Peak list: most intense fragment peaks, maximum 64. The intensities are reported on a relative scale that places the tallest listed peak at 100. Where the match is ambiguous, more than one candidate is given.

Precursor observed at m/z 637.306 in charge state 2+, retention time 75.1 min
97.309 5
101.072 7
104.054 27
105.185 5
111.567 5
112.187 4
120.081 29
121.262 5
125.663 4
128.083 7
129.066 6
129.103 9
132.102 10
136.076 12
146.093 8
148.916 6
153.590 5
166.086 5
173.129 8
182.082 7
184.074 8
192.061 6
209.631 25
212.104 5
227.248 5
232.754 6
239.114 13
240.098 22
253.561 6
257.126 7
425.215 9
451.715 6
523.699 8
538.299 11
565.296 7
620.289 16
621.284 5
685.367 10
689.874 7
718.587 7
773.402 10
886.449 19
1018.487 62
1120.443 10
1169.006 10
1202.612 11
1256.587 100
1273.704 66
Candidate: QQMNSFLSRY
Confidence in the match: 0.99
Mods: none | Elemental formula: C55H84N16O17S | Calculated mass: 1272.5921 Da | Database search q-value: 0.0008 | Organism: Homo sapiens | Order not shown by the fragments: N4-S5, S8-R9
Identified fragments: 101.072 a1, 104.054 imm(M), 120.081 imm(F), 136.076 imm(Y), 182.082 y1, 239.114 b2-H2O, 240.098 b2-NH3, 257.126 b2, 425.215 y3, 538.299 y4, 685.367 y5, 886.449 y7

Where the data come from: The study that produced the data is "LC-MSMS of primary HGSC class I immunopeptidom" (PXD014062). The sample was obtained from Homo sapiens. Experimental condition: material: ovarian tumor tissue; clinical group: high-grade serous ovarian carcinoma; extract: MHC class I immunoprecipitated peptides (W6/32). Note that the peptides were measured with no protease digestion. Spectrometer: Q Exactive HF.